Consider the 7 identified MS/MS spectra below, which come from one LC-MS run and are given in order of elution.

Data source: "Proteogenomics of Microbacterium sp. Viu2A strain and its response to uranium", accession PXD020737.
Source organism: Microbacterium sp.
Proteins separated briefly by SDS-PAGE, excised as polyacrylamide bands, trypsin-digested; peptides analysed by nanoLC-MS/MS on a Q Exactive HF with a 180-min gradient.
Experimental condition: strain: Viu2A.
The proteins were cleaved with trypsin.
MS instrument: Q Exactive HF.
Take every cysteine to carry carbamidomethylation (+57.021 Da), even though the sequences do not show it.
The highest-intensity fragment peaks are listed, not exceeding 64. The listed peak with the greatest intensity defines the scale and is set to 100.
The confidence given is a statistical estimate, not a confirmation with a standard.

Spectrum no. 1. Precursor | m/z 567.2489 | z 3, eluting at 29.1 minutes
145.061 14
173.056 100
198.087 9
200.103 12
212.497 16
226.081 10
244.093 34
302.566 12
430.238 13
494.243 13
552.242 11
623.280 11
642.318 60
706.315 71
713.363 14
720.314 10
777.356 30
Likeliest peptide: DGAQAVDEHAPDATM(ox)R
Confidence: high
Fragment matches: a2+ at 145.061, b2+ at 173.056, internal-AQ at 200.103, b3-H2O+ at 226.081, b3+ at 244.093, y4-CH4SO+ at 430.238, y4+ at 494.243, y6-CH4SO+ at 642.318, y6+ at 706.315, y7-CH4SO+ at 713.363, y13-NH3++ at 720.314, y7+ at 777.356

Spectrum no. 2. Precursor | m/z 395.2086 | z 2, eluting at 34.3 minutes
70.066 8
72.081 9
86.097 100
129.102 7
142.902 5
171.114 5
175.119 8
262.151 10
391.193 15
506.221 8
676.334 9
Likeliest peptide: LGLDESR
Confidence: very high
Fragment matches: Imm-L/I at 86.097, b2+ at 171.114, y1+ at 175.119, y2+ at 262.151, y3+ at 391.193, y4+ at 506.221, y6+ at 676.334

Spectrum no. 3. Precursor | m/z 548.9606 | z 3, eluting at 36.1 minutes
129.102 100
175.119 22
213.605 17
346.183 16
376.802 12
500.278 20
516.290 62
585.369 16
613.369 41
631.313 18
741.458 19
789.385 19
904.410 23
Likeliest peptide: RIETLKDGTDAVGNR
Confidence: very high
Fragment matches: y1+ at 175.119, y3+ at 346.183, b4+ at 500.278, y5+ at 516.290, a5+ at 585.369, b5+ at 613.369, y6+ at 631.313, b6+ at 741.458, y8+ at 789.385, y9+ at 904.410

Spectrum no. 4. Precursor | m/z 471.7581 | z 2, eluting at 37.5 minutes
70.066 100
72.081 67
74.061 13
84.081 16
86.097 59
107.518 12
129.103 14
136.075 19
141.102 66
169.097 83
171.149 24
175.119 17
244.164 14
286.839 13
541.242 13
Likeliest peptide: PAVNLGM(ox)PK
Confidence: high
Fragment matches: Imm-P at 70.066, Imm-V at 72.081, Imm-K-NH3 at 84.081, Imm-L/I at 86.097, y1-H2O+ at 129.103, a2+ at 141.102, b2+ at 169.097, y2+ at 244.164

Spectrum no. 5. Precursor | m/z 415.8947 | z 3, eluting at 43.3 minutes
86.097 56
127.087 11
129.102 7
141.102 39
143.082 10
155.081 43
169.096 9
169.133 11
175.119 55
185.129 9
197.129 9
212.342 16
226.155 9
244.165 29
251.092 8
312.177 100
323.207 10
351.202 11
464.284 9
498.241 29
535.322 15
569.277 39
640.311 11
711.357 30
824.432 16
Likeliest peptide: APGPVLAAAADHR
Confidence: very high
Fragment matches: Imm-L/I at 86.097, internal-PG-CO at 127.087, a2+ at 141.102, internal-AA at 143.082, internal-PG at 155.081, b2+ at 169.096, internal-PV-CO at 169.133, y1+ at 175.119, internal-LA at 185.129, internal-PV at 197.129, y2+ at 312.177, internal-PGPV at 351.202, internal-PGPVL at 464.284, y4+ at 498.241, b6+ at 535.322, y5+ at 569.277, y6+ at 640.311, y7+ at 711.357, y8+ at 824.432

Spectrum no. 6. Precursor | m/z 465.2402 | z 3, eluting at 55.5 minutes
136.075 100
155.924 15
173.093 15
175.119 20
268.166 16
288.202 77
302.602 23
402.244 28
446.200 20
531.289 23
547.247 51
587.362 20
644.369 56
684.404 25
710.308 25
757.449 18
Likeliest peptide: SRSDTYPAIDIR
Confidence: very high
Fragment matches: Imm-Y at 136.075, y1+ at 175.119, y2+ at 288.202, b4+ at 446.200, b5+ at 547.247, y6+ at 684.404, b6+ at 710.308

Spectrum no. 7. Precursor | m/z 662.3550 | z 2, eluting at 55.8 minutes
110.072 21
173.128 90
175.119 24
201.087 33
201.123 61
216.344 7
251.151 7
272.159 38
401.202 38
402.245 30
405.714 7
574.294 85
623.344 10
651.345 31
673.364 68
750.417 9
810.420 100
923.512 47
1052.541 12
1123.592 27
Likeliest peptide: SLAELHVGDQVR
Confidence: very high
Fragment matches: Imm-H at 110.072, a2+ at 173.128, y1+ at 175.119, internal-AE at 201.087, b2+ at 201.123, internal-LH at 251.151, b3+ at 272.159, b4+ at 401.202, y3+ at 402.245, y7++ at 405.714, y5+ at 574.294, b6+ at 651.345, y6+ at 673.364, b7+ at 750.417, y7+ at 810.420, y8+ at 923.512, y9+ at 1052.541, y10+ at 1123.592